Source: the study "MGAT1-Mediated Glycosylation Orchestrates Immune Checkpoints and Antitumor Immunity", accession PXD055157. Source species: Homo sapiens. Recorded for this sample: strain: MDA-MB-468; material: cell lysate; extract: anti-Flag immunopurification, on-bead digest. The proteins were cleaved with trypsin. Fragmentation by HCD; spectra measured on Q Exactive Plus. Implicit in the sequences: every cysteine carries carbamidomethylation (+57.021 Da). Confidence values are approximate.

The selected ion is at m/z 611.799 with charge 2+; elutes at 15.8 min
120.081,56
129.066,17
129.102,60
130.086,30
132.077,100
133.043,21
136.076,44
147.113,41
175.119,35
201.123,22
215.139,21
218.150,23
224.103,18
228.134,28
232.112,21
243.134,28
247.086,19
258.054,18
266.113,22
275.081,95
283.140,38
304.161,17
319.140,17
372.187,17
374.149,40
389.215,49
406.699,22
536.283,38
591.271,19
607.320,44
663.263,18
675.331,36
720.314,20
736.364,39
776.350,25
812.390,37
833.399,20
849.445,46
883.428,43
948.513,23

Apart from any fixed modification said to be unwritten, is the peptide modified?
No, nothing to report.

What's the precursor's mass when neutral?
First m/z − 1.00728, then × 2: 1221.583 Da.

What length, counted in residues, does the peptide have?
Length: 11 residues.

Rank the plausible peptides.
NCVLEAFGNAK, confident, 99%

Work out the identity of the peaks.
y1 +K (147.113) | y2 +A (218.150) | y4 +GN (389.215) | y5 +F (536.283) | y6 +A (607.320) | y6^2 (304.161) | y7 +E (736.364) | y8 +L (849.445) | y9 +V (948.513) | b2 +NC (275.081) | b3 +V (374.149) | y1-18 (129.102) | y1-17 (130.086) | y2-17 (201.123) | y4-17 (372.187) | b2-17 (258.054) | a2 (247.086) | int LE-28 (215.139) | int LE (243.134) | int FGN (319.140) | Imm-F (120.081) | Imm-C(cam) (133.043)